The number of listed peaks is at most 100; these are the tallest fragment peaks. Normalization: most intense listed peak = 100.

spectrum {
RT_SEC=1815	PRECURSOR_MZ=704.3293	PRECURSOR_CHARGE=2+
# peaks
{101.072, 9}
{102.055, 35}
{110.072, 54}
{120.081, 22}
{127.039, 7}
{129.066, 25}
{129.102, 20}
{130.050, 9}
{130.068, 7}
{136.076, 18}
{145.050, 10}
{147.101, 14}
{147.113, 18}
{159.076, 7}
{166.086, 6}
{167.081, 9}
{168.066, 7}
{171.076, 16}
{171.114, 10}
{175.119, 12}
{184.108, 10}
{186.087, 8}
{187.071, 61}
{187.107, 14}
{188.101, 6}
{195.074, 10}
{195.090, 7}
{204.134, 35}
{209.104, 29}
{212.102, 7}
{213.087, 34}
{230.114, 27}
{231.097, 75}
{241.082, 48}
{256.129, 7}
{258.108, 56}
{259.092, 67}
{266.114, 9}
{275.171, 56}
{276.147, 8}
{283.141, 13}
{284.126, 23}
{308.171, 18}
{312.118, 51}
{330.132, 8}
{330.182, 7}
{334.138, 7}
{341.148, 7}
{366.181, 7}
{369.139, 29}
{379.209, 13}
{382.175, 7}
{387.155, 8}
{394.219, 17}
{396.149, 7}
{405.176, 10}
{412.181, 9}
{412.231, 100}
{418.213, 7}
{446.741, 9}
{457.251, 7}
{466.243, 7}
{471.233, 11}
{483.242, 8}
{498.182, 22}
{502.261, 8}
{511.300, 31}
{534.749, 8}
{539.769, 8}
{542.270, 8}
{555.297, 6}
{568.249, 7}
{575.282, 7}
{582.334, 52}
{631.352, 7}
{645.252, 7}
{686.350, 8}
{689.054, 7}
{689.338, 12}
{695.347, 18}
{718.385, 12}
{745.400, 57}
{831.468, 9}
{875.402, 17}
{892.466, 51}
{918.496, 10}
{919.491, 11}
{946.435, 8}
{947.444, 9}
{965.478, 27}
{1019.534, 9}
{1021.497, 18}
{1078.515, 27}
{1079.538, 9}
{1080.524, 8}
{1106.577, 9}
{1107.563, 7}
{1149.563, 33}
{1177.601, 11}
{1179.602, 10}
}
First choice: EEAGEFYAVHAGK
Assignment confidence: 0.99
Modified residues: none; Elemental formula: C63H90N16O21; Theoretical neutral mass: 1406.6466 Da; Explained intensity: 67%; Bonds covered: 11 of 12; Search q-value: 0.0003; Species: Chlamydomonas reinhardtii; Measured neutral mass: 1406.644 Da
Assigned peaks: AG-CO internal = 101.072 | a1 = 102.055 | H immonium = 110.072 | F immonium = 120.081 | AG internal = 129.066 | y1-H2O = 129.102 | AG internal M+1 = 130.068 | Y immonium = 136.076 | y1 = 147.113 | GE-CO internal = 159.076 | AV internal = 171.114 | GE internal = 187.071 | y2-NH3 = 187.107 | y2 = 204.134 | HA internal = 209.104 | a2 = 231.097 | b2-H2O = 241.082 | EAG internal = 258.108 | b2 = 259.092 | y3 = 275.171 | AVH internal = 308.171 | b3-H2O = 312.118 | b3 = 330.132 | GEF internal = 334.138 | b4-H2O = 369.139 | AVHA internal = 379.209 | FYA internal = 382.175 | b4 = 387.155 | y4-H2O = 394.219 | AGEF internal = 405.176 | y4 = 412.231 | y8 2+ = 446.741 | YAVH internal = 471.233 | b5-H2O = 498.182 | y5 = 511.300 | y10 2+ = 539.769 | y11 2+ = 575.282 | y6 = 582.334 | b6-H2O = 645.252 | y7 = 745.400 | y8 = 892.466 | y9 = 1021.497 | y11 = 1149.563

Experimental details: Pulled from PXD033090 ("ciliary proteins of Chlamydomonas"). Species of origin: Chlamydomonas reinhardtii. The sample: strain: 21gr (CC-1690, mt+); genotype: wild type; material: cilia. Digestion was done with trypsin. Instrument and fragmentation method: Q Exactive HF, HCD.